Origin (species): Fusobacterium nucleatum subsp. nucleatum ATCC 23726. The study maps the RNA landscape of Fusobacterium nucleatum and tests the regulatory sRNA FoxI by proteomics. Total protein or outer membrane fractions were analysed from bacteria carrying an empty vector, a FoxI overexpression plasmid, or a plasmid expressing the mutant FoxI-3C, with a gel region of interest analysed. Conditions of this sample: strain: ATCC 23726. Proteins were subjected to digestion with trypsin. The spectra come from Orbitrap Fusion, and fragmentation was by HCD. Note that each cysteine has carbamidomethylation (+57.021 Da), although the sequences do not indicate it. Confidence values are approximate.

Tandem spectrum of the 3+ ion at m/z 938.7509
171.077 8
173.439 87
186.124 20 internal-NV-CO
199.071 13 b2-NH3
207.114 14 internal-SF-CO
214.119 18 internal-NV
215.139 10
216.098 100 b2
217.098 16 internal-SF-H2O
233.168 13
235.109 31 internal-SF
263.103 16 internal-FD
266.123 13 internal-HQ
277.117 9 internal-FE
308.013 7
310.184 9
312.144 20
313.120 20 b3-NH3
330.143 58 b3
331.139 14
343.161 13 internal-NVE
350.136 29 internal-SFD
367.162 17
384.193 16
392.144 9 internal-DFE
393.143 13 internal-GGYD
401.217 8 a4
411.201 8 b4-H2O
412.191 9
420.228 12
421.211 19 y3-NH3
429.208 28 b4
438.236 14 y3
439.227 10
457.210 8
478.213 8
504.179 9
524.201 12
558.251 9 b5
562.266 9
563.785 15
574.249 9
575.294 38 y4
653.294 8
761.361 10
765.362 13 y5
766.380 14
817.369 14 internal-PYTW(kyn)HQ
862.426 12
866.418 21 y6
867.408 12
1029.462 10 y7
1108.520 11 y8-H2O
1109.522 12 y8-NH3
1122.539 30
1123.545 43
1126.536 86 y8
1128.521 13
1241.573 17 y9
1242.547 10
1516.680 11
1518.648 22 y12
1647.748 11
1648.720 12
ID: TNNVELSFDFEGGYDPYTW(kyn)HQYK
Estimated confidence: 85%
Other contenders: something unlisted, probability 15%
Modified residues: oxidation to kynurenine on W19
Molecular formula: C129H172N30O42
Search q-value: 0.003
From protein: Major outer membrane protein (HMPREF0397_1003, D5RCR8)
Protein positions: 280-302
Organism: Fusobacterium nucleatum